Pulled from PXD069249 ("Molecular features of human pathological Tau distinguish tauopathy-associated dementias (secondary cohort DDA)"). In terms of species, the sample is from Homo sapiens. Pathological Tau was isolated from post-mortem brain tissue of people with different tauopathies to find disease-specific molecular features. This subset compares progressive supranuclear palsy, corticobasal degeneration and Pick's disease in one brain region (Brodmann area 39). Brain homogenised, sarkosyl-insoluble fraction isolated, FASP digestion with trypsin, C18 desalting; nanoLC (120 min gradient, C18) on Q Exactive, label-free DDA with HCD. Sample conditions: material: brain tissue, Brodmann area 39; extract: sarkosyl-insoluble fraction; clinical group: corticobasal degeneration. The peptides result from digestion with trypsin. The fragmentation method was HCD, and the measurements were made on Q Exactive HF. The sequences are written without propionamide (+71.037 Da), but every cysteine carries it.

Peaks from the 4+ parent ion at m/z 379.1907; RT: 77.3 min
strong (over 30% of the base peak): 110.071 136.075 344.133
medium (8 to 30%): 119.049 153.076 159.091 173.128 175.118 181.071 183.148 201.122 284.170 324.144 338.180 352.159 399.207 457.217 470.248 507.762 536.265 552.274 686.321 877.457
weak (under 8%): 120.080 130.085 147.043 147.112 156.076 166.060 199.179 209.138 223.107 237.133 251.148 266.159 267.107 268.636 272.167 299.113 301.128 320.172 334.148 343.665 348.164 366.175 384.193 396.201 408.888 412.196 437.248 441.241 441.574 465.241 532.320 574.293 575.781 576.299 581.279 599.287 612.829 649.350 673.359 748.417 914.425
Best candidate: YSLHVDISEWHK (98%)
PTMs: none | Chemical formula: C70H100N18O20 | Precursor mass error: -1.6 ppm | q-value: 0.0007 | Source protein: Dihydropyrimidinase-related protein 2 (DPYSL2, Q16555) | Specificity: one end was not made by the enzyme | Order not shown by the fragments: Y1-L3, H4-V5, D6-I7
Interpreted peaks: 147.11 [y1] | 284.17 [y2] | 470.25 [y3] | 599.29 [y4] | 686.32 [y5] | 343.67 [y5^2] | 914.43 [y7] | 575.78 [y9^2] | 384.19 [y9^3] | 130.09 [y1-17] | 266.16 [y2-18] | 581.28 [y4-18] | 223.11 [a2] | 320.17 [internal SLH-18] | 338.18 [internal SLH] | 352.16 [internal HVD] | 437.25 [internal SLHV] | 465.24 [internal LHVD] | 110.07 [Imm-H] | 136.08 [Imm-Y] | 159.09 [Imm-W]